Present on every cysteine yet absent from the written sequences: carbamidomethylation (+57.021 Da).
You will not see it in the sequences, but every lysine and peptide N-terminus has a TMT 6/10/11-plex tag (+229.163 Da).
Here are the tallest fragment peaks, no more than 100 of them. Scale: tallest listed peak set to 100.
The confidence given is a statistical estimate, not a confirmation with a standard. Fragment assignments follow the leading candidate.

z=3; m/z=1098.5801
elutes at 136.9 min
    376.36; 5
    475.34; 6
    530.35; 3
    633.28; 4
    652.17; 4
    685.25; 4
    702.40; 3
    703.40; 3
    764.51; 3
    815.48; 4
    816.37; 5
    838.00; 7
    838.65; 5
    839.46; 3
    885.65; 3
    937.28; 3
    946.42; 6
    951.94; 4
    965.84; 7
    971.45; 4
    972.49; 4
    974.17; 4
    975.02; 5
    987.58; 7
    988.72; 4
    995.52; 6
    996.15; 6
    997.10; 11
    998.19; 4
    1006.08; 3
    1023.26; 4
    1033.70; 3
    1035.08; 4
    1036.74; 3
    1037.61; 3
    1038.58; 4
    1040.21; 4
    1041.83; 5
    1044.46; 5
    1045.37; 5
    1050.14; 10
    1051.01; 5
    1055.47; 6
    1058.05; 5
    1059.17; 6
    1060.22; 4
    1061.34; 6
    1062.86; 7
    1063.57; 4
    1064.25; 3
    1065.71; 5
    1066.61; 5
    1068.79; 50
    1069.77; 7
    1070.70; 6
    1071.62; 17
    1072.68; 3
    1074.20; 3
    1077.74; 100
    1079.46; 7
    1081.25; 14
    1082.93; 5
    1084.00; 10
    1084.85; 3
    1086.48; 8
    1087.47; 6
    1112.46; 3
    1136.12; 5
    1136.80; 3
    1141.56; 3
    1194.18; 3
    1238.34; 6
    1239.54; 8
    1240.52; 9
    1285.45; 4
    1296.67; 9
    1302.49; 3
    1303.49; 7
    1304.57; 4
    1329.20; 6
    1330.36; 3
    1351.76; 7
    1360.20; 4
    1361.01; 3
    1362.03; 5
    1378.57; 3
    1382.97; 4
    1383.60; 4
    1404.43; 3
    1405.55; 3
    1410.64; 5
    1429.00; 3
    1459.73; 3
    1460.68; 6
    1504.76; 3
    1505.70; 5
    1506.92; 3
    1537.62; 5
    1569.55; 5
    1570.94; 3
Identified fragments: 376.36 [y1], 475.34 [y2], 530.35 [b4], 815.48 [y5], 997.10 [y27-H2O³⁺], 1239.54 [b23²⁺], 1504.76 [y12]
Leading candidate: GGADRIELCSGLSEGGTTPSM(ox)GVLQVVK picked at isotope +1
Certainty: tentative
Also possible: GGADRIELCSGLSEGGTTPSM(ox)GVLQ(deam)VVK [speculative]
Source protein: Copper homeostasis protein cutC homolog (CUTC, Q9NTM9) | Residues: 44-71 | Organism: Homo sapiens | Observed mass: 3292.718 Da (M+1 peak)

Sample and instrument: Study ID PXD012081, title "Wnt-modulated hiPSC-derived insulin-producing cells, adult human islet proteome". Sample source (organism): Homo sapiens. Sample details: run type: fraction series; material: hiPSC-derived pancreatic endocrine cells and adult pancreatic islets (mixed in TMT pool); extract: basic pH reversed-phase peptide fraction. The protease here was trypsin. Fragment spectra were generated by CID and measured on Orbitrap Fusion. Fragment masses are of low resolution, good to about 0.5 m/z.